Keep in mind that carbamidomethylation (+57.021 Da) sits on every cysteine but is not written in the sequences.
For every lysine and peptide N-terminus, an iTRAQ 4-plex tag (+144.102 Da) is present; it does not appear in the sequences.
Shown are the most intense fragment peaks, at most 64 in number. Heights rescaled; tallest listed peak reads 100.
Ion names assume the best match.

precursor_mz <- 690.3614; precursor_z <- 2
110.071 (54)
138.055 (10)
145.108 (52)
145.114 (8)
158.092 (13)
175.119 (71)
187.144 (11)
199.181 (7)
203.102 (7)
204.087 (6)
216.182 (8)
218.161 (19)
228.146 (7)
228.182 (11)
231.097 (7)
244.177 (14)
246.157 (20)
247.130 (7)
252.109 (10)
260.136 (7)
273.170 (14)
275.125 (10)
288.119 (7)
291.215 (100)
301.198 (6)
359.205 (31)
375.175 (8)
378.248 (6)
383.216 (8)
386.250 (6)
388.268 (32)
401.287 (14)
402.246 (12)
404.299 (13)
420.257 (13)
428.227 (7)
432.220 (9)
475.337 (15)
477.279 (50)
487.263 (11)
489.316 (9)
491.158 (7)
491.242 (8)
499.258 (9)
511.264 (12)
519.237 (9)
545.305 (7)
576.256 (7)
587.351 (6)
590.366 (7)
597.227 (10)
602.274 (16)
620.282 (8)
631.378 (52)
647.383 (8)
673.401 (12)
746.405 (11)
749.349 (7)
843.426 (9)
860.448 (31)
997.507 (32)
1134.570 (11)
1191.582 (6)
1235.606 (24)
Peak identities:
mz,ion
175.12,y1
401.29,y3
631.38,y5
746.41,y6
860.45,y7
997.51,y8
499.26,y8 2+
1134.57,y9
246.16,b1
383.22,b2
749.35,b5
375.18,b5 2+
158.09,y1-NH3
843.43,y7-NH3
218.16,a1
110.07,imm H
145.11,cleaved tag
Potential peptides:
- THHNDTELIR (confidence 0.99)
Mods: only the fixed ones; Molecular formula: C55[13C]3H94N19[15N]O19; Monoisotopic mass: 1378.7075 Da; Intensity explained: 40%; Bond coverage: 7 of 9; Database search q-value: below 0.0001; From protein: GMP synthase [glutamine-hydrolyzing] (Gmps, Q3THK7); Species: Mus musculus; Neutral mass: 1378.708 Da

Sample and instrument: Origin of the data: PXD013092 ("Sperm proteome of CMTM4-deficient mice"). Sample source (organism): Mus musculus. Recorded for this sample: material: sperm; itraq mix: Cmtm4 knockout and wild type. Digestion enzyme: trypsin. Spectrometer: Q Exactive.